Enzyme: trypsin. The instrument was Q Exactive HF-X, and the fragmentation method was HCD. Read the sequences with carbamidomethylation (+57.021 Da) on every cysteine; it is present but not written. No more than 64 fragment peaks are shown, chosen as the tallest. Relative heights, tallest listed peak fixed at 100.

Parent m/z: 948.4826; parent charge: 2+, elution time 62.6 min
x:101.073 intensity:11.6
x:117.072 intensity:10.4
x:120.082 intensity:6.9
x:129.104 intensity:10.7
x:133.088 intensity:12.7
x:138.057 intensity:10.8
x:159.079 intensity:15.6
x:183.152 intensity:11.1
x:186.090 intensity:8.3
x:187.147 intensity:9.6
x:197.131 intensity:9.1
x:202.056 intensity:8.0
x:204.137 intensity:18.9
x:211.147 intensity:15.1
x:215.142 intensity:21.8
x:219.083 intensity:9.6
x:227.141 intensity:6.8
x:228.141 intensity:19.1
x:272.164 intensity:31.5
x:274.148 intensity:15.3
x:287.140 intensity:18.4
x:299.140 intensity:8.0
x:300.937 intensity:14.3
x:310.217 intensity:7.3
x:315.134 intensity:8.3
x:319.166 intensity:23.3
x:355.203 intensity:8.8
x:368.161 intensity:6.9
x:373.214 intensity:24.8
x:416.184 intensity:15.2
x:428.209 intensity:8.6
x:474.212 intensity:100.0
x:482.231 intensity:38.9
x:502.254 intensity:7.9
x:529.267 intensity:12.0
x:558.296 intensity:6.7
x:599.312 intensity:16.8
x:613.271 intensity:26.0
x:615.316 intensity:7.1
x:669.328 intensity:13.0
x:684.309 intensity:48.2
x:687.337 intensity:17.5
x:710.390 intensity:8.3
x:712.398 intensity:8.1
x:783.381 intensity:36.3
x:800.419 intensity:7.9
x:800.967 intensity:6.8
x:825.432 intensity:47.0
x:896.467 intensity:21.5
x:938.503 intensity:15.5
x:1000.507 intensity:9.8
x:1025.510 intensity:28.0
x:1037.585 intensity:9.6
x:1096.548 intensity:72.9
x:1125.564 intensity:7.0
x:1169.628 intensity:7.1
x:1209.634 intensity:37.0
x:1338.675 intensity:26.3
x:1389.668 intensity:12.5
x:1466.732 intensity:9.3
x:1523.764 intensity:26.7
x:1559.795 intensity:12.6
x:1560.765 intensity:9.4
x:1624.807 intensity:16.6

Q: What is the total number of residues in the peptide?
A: A total of 18 residues.

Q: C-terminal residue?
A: Lysine [K].

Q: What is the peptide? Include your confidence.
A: SAITGQEIAEIVAMYDGK (firm)

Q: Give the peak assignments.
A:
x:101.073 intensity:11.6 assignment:imm. Q
x:117.072 intensity:10.4 assignment:?
x:120.082 intensity:6.9 assignment:?
x:129.104 intensity:10.7 assignment:y1-H2O
x:133.088 intensity:12.7 assignment:?
x:138.057 intensity:10.8 assignment:?
x:159.079 intensity:15.6 assignment:b2
x:183.152 intensity:11.1 assignment:?
x:186.090 intensity:8.3 assignment:int(GQ)
x:187.147 intensity:9.6 assignment:int(IT-CO)
x:197.131 intensity:9.1 assignment:int(IT-H2O)
x:202.056 intensity:8.0 assignment:?
x:204.137 intensity:18.9 assignment:y2
x:211.147 intensity:15.1 assignment:?
x:215.142 intensity:21.8 assignment:int(IT)
x:219.083 intensity:9.6 assignment:?
x:227.141 intensity:6.8 assignment:?
x:228.141 intensity:19.1 assignment:?
x:272.164 intensity:31.5 assignment:b3
x:274.148 intensity:15.3 assignment:?
x:287.140 intensity:18.4 assignment:int(TGQ)
x:299.140 intensity:8.0 assignment:?
x:300.937 intensity:14.3 assignment:?
x:310.217 intensity:7.3 assignment:?
x:315.134 intensity:8.3 assignment:int(GQE)
x:319.166 intensity:23.3 assignment:y3
x:355.203 intensity:8.8 assignment:b4-H2O
x:368.161 intensity:6.9 assignment:?
x:373.214 intensity:24.8 assignment:b4
x:416.184 intensity:15.2 assignment:int(TGQE)
x:428.209 intensity:8.6 assignment:?
x:474.212 intensity:100.0 assignment:?
x:482.231 intensity:38.9 assignment:y4
x:502.254 intensity:7.9 assignment:?
x:529.267 intensity:12.0 assignment:?
x:558.296 intensity:6.7 assignment:b6
x:599.312 intensity:16.8 assignment:?
x:613.271 intensity:26.0 assignment:y5
x:615.316 intensity:7.1 assignment:?
x:669.328 intensity:13.0 assignment:b7-H2O
x:684.309 intensity:48.2 assignment:y6
x:687.337 intensity:17.5 assignment:b7
x:710.390 intensity:8.3 assignment:?
x:712.398 intensity:8.1 assignment:?
x:783.381 intensity:36.3 assignment:y7
x:800.419 intensity:7.9 assignment:b8
x:800.967 intensity:6.8 assignment:?
x:825.432 intensity:47.0 assignment:?
x:896.467 intensity:21.5 assignment:y8
x:938.503 intensity:15.5 assignment:?
x:1000.507 intensity:9.8 assignment:b10
x:1025.510 intensity:28.0 assignment:y9
x:1037.585 intensity:9.6 assignment:?
x:1096.548 intensity:72.9 assignment:y10
x:1125.564 intensity:7.0 assignment:?
x:1169.628 intensity:7.1 assignment:?
x:1209.634 intensity:37.0 assignment:y11
x:1338.675 intensity:26.3 assignment:y12
x:1389.668 intensity:12.5 assignment:?
x:1466.732 intensity:9.3 assignment:y13
x:1523.764 intensity:26.7 assignment:y14
x:1559.795 intensity:12.6 assignment:b15-H2O
x:1560.765 intensity:9.4 assignment:b15-NH3
x:1624.807 intensity:16.6 assignment:y15

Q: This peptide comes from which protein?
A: Tryptophan--tRNA ligase (trpS, A0A1D2LWH5, Brochothrix thermosphacta), residues 247 to 264.

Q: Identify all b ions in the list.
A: b2, b3, b4, b6, b7, b8 and b10.

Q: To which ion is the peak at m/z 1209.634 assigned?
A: The peak at m/z 1209.634 comes from y11, that is, the last 11 residues (IAEIVAMYDGK), charge 1+.

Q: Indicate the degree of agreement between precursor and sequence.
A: Theoretical m/z = 948.4746, thus error = +8.4 ppm.